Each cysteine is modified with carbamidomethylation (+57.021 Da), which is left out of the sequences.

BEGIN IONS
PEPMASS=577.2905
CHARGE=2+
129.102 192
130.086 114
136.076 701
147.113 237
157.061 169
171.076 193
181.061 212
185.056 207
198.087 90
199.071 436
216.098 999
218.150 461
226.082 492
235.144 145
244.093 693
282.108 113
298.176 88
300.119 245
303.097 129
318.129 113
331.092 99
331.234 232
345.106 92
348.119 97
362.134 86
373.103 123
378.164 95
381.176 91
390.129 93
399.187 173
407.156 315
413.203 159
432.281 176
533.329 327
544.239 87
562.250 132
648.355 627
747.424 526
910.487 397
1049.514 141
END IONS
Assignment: NEYVDTTIAK 0.99
Mods: none; Molecular formula: C50H80N12O19; Calculated mass: 1152.5663 Da; Precursor error: +0.2 ppm; Intensity explained: 70%; Bond coverage: 8 of 9; From protein: 26S proteasome non-ATPase regulatory subunit 1 (LOC118267453, A0A2H1W0Q6); Residues: 95-104; Neutral mass: 1152.566 Da
Identified fragments:
129.102  y1-H2O
130.086  y1-NH3
136.076  Y immonium
147.113  y1
216.098  a2
218.150  y2
226.082  b2-H2O
244.093  b2
300.119  int DTT-H2O
318.129  int DTT
331.234  y3
378.164  int YVD
390.129  b3-NH3
407.156  b3
432.281  y4
533.329  y5
648.355  y6
747.424  y7
910.487  y8

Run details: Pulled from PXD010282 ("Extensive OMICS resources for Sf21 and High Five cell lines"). Species listed for the study: Spodoptera frugiperda and Trichoplusia ni. The sample: strain: Sf21; material: cells; extract: tryptic peptides, high pH reversed-phase prefractionated; method: MaxQuant Andromeda peak list, HCD FTMS. Proteins were proteolysed with trypsin. Fragments with a clear isotope pattern were recalculated as singly charged ions.